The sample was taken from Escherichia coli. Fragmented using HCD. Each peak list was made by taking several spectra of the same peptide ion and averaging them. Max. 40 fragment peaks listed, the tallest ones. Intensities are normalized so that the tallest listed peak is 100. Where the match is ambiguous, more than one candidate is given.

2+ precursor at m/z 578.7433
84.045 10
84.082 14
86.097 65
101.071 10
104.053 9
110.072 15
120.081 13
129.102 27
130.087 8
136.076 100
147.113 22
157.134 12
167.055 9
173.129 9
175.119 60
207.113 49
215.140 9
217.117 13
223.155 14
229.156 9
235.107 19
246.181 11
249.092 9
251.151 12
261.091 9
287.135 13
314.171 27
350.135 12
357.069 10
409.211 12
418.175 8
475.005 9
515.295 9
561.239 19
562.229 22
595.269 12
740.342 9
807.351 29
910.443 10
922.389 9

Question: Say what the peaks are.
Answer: 147.113 y1, 409.211 y3, 595.269 y5, 807.351 y7, 922.389 y8, 235.107 b2, 350.135 b3, 562.229 b5, 129.102 y1-H2O, 130.087 y1-NH3, 207.113 a2, 84.082 immonium K-NH3, 120.081 immonium F, 136.076 immonium Y

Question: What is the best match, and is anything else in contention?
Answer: YADPDADFDK
Est. probability: 99%
Runners-up: none